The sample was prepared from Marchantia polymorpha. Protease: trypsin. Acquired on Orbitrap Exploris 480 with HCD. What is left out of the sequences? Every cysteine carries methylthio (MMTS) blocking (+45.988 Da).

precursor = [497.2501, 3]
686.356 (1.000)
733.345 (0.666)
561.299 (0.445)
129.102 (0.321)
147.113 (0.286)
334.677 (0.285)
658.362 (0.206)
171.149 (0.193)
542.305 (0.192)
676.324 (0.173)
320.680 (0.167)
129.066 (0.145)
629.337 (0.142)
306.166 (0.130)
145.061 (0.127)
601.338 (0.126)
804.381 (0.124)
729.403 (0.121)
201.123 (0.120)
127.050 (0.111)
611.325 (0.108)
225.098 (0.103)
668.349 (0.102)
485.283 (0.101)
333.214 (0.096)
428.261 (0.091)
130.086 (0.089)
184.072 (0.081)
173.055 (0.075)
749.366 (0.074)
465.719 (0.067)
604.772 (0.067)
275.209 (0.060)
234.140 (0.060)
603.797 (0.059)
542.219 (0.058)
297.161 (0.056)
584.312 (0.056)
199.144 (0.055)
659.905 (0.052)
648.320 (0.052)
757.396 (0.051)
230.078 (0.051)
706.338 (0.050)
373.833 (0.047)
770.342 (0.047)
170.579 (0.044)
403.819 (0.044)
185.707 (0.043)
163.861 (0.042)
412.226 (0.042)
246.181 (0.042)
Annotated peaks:
mz,ion
147.113,y1 +K
246.181,y2 +V
333.214,y3 +S
561.299,y6 +GGN
676.324,y7 +D
733.345,y8 +G
804.381,y9 +A
428.261,b4
485.283,b5 +G
542.305,b6 +G
629.337,b7 +S
686.356,b8 +G
757.396,b9 +A
129.102,y1-H2O
130.086,y1-NH3
465.719,y11-H2O 2+
234.140,b5-H2O 2+
611.325,b7-H2O
306.166,b7-H2O 2+
668.349,b8-H2O
334.677,b8-H2O 2+
601.338,a7
658.362,a8
729.403,a9
127.050,SG-H2O internal
129.066,GA internal
145.061,SG internal
173.055,GD internal
230.078,GDG internal
Possible peptides: {"RLASGGSGAGDGGNSVK": "high"}
Mods: none
Precursor mass error: +0.3 ppm
Stretches of unproven order: R1-S4, G12-N14